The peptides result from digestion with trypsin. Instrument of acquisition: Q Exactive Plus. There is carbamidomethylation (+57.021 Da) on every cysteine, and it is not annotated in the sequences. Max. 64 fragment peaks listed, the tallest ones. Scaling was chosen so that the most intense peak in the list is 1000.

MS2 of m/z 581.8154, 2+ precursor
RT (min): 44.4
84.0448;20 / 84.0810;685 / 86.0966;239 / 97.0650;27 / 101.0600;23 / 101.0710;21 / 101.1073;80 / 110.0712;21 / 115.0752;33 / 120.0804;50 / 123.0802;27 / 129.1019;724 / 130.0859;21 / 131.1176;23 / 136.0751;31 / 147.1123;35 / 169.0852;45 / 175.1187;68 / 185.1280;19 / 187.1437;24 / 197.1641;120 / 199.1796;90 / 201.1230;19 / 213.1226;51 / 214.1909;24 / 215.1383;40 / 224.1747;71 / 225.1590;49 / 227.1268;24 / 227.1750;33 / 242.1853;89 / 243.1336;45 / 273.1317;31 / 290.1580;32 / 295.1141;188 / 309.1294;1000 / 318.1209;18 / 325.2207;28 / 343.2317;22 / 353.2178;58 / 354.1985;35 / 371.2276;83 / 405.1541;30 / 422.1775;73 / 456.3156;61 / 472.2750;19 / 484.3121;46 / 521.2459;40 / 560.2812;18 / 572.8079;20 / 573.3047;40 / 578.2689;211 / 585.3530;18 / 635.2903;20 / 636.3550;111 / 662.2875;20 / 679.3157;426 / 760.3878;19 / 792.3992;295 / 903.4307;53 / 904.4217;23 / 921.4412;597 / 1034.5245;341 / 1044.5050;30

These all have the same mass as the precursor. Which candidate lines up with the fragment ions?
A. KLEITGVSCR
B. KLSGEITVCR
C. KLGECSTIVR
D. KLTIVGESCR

A: KLEITGVSCR. Matched b and y ions by option: 12 for A, 4 for B, 4 for C and 8 for D.

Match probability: 0.99
Marked peaks:
imm(K-NH3): 84.0810
y8: 921.4412
y6: 679.3157
y9: 1034.5245
y7: 792.3992
imm(L/I): 86.0966
y5: 578.2689
b2: 242.1853
b3: 371.2276
a1: 101.1073
y3: 422.1775
b2-H2O: 224.1747
y1: 175.1187
a4: 456.3156
b3-H2O: 353.2178
y8-H2O: 903.4307
b2-NH3: 225.1590
b4: 484.3121
int LE: 243.1336
prec-NH3^2: 573.3047
y4: 521.2459
int IT: 215.1383
b3-NH3: 354.1985
y3-NH3: 405.1541
a2: 214.1909
int IT-CO: 187.1437
y8-NH3: 904.4217
a3: 343.2317
prec-H2O^2: 572.8079
imm(E-H2O): 84.0448
y6-NH3: 662.2875
b5: 585.3530
y2-NH3: 318.1209